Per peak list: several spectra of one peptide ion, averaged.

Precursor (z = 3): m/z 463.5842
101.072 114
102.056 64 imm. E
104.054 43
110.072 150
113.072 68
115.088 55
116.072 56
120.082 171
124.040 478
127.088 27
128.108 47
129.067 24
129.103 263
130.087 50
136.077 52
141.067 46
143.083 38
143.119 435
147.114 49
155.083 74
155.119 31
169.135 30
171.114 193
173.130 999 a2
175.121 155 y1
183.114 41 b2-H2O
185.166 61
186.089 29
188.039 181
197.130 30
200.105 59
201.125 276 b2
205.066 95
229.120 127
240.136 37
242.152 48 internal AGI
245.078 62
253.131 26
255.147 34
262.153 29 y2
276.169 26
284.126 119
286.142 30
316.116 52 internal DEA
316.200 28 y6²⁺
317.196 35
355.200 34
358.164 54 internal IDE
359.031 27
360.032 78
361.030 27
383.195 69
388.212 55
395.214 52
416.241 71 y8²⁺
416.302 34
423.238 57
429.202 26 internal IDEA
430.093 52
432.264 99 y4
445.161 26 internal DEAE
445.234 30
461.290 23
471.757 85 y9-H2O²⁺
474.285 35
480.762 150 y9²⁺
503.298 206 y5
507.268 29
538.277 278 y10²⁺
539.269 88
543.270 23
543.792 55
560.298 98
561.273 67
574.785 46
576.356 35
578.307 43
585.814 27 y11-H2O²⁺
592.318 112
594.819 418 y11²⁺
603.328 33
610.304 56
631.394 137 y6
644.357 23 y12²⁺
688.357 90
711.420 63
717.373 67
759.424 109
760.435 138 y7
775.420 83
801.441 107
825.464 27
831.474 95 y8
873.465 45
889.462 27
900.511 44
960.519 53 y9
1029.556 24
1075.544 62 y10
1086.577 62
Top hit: TVIDEAEKAGISR, probability 99%
Formula: C58H101N17O22 | Calculated mass: 1387.7307 Da | Order not fixed by the main ion series: G10-I11

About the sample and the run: Source species: Escherichia coli. MS/MS fragmentation: HCD.